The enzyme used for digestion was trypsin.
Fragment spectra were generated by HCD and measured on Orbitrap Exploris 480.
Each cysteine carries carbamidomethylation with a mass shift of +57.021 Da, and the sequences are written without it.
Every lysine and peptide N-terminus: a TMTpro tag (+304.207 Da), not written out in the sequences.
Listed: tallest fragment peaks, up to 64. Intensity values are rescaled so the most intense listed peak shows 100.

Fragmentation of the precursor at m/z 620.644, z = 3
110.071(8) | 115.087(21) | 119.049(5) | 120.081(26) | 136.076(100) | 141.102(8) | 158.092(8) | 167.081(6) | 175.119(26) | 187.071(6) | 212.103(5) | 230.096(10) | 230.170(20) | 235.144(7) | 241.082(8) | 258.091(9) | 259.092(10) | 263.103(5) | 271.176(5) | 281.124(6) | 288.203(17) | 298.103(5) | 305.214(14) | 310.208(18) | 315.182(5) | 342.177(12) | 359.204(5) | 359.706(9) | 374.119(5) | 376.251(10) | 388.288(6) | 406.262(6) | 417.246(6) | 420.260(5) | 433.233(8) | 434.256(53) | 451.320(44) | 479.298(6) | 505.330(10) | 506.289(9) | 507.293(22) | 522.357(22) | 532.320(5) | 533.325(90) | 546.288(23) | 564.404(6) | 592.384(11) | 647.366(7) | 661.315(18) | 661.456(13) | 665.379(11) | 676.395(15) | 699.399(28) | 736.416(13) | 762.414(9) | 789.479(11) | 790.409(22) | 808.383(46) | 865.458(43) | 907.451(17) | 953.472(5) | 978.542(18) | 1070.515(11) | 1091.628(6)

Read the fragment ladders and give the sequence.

A precursor at m/z 620.644 with charge 3+ means a neutral mass of 1858.910 Da.

The y ladder begins at 19.018 (water plus a proton) and is read from the C-terminus:
y1 175.119: +156.101 = R
y2 288.203: +113.084 = L/I
y3 417.246: +129.043 = E
y4 546.288: +129.042 = E
y5 661.315: +115.027 = D
y6 808.383: +147.068 = F
y7 907.451: +99.068 = V
y8 1070.515: +163.064 = Y
How far from the last y ion to MH+? 789.40 = a gap that this step does not resolve

b ladder as read from the N-terminus, with a proton (1.007) as the base:
b1 434.256: +433.249 = E with the terminal +304.21
b2 533.325: +99.069 = V
b4 790.409: +257.084 = perhaps C(+57.02) + P, or E + Q (order unknown)
b5 953.472: +163.063 = Y

So far the sequence reads EV[257.084 Da]YVFDEELR, with masses in place of the unread parts. Leu and Ile weigh the same, so both are written L.

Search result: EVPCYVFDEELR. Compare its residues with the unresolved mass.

Gap 257.084 -> PC(cam) (257.083)
Peptide mass: 1858.910 Da (calculated).

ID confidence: 99%
Identified fragments:
immonium Y 136.076
b2 533.325
b1 434.256
y6 808.383
y1 175.119
immonium F 120.081
y4 546.288
b4 790.409
y5 661.315
y7 907.451
y2 288.203
whole tag 305.214
y8 1070.515
internal EE 259.092
internal PC-28 230.096
a2 505.330
a4 762.414
internal PC 258.091
internal EE-18 241.082
y1-17 158.092
a1 406.262
y3 417.246
y2-17 271.176
internal DEE 374.119
b5 953.472
internal FD 263.103
Likely also present: ATSTAELLVQGEEEVPAK (4+), giving y1 451.320, y2 522.357, b4 665.379, b5 736.416, b6 865.458, b7 978.542, b8 1091.628